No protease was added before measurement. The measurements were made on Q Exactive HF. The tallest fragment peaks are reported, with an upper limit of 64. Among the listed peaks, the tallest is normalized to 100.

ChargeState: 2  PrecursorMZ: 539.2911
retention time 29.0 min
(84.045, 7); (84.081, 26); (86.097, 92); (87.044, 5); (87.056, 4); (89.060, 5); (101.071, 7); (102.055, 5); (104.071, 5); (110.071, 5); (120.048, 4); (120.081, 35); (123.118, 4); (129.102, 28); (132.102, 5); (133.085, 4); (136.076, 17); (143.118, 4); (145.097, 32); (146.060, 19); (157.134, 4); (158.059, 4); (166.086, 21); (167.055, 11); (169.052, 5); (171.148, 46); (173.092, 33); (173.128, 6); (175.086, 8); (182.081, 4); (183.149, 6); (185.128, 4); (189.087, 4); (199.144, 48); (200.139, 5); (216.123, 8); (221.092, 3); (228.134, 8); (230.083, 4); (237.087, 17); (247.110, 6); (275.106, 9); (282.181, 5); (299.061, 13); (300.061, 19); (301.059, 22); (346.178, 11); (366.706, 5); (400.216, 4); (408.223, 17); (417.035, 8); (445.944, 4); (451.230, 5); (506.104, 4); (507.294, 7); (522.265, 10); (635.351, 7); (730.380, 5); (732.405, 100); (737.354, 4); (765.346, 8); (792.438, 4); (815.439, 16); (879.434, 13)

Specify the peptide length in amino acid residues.
Peptide length = 9 residues.

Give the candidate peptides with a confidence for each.
VVM[Oxidation]PIAREF - very strong

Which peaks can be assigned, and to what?
imm E-H2O	84.045
imm L/I	86.097
imm E	102.055
imm F	120.081
int IA-CO	157.134
y1+	166.086
a2+	171.148
int IA	185.128
b2+	199.144
int VM[Oxidation]	247.110
b3-CH4SO+	282.181
b3+	346.178
y6++	366.706
y3+	451.230
p-CH4SO++	507.294
y4+	522.265
y5+	635.351
y6+	732.405
y7-CH4SO+	815.439
y7+	879.434

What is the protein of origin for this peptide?
Histone deacetylase 7 (HDAC7, Q8WUI4), residues 781 to 789.

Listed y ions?
y1, y3, y4, y5, y6 and y7.

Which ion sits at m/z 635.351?
At m/z 635.351: y5+, corresponding to the last 5 residues (IAREF), charge 1+.

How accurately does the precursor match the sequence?
Computed m/z 539.2917, giving -1.1 ppm error.